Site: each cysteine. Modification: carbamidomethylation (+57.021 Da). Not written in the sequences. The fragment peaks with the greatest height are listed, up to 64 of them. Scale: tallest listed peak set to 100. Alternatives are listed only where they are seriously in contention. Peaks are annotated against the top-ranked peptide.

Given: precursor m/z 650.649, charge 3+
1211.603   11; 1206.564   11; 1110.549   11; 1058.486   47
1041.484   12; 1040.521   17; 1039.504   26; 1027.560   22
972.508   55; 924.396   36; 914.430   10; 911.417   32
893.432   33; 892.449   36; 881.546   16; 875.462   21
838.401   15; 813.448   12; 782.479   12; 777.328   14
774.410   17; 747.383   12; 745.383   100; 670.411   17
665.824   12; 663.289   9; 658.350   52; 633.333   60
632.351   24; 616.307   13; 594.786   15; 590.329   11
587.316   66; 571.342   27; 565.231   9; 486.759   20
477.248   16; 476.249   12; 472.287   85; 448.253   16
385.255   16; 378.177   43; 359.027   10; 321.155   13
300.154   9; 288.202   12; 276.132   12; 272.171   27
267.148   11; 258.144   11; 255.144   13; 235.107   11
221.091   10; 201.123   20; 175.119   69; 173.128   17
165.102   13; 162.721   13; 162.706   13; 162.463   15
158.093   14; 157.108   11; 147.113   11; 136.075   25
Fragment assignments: 745.383 is y7 | 472.287 is y4 | 175.119 is y1 | 587.316 is y5 | 658.350 is y6 | 1058.486 is b10 | 892.449 is y8 | 911.417 is b9 | 272.171 is y2 | 201.123 is int. SL | 173.128 is int. SL-CO | 385.255 is y3 | 158.093 is y1-NH3 | 255.144 is y2-NH3 | 665.824 is y12-H2O++ | 235.107 is int. FS | 1110.549 is y10 | 258.144 is b3 | 157.108 is y1-H2O | 1211.603 is y11 | 300.154 is int. GLE
Top candidate: SGLETNHTAFFSADSLPR (99%)
Chemical formula: C85H128N24O29
Matched intensity: 46%
Source protein: ADP-ribose pyrophosphatase (BATR1942_03745, A0ABN3ZA08)
Measured neutral mass: 1948.925 Da
Order not fixed by the main ion series: S1-L3, E4-H7

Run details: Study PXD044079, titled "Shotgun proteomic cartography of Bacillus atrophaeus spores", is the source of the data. Biological source: Bacillus atrophaeus ATCC 9372. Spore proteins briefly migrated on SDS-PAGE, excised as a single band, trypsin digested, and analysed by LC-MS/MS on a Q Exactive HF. Sample conditions: strain: ATCC 9372; material: spores; extract: SDS-PAGE single band, trypsin digest. For digestion, trypsin was used. MS instrument: Q Exactive HF.